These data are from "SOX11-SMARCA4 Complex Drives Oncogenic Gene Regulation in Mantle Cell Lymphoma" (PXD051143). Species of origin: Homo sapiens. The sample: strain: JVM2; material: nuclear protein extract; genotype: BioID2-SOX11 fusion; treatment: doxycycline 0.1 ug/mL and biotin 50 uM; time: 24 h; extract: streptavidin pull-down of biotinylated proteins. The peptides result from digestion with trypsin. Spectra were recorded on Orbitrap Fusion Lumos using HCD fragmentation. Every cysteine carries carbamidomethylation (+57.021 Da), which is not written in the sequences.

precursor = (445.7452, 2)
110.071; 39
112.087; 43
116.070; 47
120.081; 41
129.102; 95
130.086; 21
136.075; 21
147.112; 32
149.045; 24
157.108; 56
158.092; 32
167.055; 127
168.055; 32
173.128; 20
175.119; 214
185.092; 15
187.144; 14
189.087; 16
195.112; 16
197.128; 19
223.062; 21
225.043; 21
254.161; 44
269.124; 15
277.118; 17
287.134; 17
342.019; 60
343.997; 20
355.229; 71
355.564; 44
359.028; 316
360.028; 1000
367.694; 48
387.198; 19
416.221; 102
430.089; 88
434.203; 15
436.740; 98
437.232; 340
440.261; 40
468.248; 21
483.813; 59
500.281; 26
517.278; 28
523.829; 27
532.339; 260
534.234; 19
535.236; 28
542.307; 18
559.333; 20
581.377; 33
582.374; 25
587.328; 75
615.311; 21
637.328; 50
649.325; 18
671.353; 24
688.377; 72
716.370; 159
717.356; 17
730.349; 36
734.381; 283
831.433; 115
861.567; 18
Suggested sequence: RPSVFER, 0.98
PTMs: none
Monoisotopic mass: 889.4770 Da
Intensity explained: 35%
Bonds covered: 5 of 6
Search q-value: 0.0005
Neutral mass: 889.476 Da
Stretches of unproven order: S3-V4
Peak assignments:
112.087: imm. R-NH3
120.081: imm. F
157.108: y1-H2O
158.092: y1-NH3
175.119: y1
254.161: b2
287.134: y2-NH3
367.694: y6 2+
434.203: y3-NH3
436.740: p-H2O 2+
437.232: p-NH3 2+
440.261: b4
559.333: a5
587.328: b5
637.328: y5
688.377: a6
716.370: b6
717.356: y6-NH3
734.381: y6